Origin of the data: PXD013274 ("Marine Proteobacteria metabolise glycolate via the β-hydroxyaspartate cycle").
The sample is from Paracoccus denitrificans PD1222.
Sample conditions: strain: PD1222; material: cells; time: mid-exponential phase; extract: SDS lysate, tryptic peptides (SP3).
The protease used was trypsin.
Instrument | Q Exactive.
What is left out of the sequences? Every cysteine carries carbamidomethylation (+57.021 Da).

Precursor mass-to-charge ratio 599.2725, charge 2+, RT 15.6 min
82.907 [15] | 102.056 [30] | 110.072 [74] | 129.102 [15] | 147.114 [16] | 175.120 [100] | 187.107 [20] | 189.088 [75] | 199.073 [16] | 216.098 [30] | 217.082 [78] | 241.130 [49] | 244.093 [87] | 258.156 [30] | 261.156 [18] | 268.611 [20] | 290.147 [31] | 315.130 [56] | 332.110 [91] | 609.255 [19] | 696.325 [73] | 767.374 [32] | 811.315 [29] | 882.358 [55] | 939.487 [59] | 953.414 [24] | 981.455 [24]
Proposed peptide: SEDVAGYSQGGK, almost certain
Chemical formula: C49H76N14O21
Theoretical neutral mass: 1196.5309 Da
Precursor mass error: -0.4 ppm
Share of listed intensity explained: 42%
Backbone bonds with an ion: 6 of 11
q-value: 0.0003
Observed mass: 1196.530 Da
Stretches of unproven order: S1-E2, G6-Q9
Identified fragments: y1 at 147.114 | y3 at 261.156 | y7 at 696.325 | y8 at 767.374 | y10 at 981.455 | b2 at 217.082 | b3 at 332.110 | y1-H2O at 129.102 | y2-NH3 at 187.107 | b2-H2O at 199.073 | a2 at 189.088 | Imm-E at 102.056